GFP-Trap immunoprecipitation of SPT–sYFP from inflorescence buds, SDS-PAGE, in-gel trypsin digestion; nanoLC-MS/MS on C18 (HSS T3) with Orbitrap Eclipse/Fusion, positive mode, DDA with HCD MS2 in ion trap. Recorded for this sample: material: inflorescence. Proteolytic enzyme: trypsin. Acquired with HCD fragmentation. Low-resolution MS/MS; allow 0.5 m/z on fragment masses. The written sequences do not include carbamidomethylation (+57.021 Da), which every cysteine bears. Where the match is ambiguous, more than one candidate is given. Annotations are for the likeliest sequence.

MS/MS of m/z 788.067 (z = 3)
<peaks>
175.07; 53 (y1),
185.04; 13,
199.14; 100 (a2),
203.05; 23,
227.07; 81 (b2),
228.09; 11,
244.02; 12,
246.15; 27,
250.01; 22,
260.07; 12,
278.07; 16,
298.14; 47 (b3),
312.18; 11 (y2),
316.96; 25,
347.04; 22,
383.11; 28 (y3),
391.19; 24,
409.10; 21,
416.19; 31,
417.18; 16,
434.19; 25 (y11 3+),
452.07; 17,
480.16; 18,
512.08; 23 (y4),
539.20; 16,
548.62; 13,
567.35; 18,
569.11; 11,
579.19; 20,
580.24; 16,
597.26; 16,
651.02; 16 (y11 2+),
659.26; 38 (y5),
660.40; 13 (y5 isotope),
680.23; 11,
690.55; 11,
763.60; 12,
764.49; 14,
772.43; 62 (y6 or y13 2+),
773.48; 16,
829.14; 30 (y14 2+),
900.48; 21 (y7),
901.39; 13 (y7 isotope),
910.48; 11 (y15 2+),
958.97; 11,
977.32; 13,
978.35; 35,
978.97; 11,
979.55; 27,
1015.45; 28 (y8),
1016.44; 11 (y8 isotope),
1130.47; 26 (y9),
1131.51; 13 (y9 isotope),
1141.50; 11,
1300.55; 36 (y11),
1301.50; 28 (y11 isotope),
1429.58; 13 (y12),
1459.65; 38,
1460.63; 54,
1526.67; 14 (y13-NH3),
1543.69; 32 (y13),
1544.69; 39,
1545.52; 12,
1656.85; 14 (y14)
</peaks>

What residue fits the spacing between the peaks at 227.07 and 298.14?
A gap of 71.07 fits alanine (A), residue mass 71.04.

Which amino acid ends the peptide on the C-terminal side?
Arginine, i.e. R.

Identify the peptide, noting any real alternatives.
LLAMNYINEGLDDKLFEAHR - very strong, 99%

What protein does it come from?
Probable UDP-N-acetylglucosamine--peptide N-acetylglucosaminyltransferase SPINDLY (SPY, Q96301), residues 438 to 457 (shared; other genes: 3).